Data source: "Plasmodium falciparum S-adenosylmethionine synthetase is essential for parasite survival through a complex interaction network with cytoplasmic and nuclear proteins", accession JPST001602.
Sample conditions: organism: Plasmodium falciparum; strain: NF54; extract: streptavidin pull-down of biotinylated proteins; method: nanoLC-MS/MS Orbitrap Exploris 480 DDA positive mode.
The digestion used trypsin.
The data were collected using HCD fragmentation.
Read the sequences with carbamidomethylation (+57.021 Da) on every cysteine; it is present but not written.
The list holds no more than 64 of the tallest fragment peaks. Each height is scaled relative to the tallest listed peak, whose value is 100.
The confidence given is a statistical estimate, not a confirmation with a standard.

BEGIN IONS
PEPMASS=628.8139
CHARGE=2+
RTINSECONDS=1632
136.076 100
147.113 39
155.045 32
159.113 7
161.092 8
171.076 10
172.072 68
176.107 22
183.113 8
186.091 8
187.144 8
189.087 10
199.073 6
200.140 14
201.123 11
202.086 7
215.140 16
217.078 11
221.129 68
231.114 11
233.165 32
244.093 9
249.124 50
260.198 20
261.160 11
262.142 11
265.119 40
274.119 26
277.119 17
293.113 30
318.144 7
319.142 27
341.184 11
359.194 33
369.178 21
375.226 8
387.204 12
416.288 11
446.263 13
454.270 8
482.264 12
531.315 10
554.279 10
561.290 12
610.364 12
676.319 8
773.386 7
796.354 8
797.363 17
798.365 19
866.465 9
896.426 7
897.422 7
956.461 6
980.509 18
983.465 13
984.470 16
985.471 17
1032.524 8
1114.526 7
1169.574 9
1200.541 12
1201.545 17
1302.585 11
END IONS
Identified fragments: 147.113 [y1 +K] | 262.142 [y2 +D] | 375.226 [y3 +L] | 866.465 [y7] | 980.509 [y8 +N] | 277.119 [b2 +FE] | 249.124 [a2] | 136.076 [imm. Y]
Best candidate: FENYNTLLDK [99%]
Molecular formula: C57H85N13O19 | Calculated monoisotopic mass: 1255.6085 Da | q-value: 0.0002
Another precursor seems to contribute: YELTFNEDSEIHEVKDDGEIK [z=4] - 260.198 [y2] | 293.113 [b2] | 446.263 [y4] | 561.290 [y5] | 676.319 [y6] | 1032.524 [y9]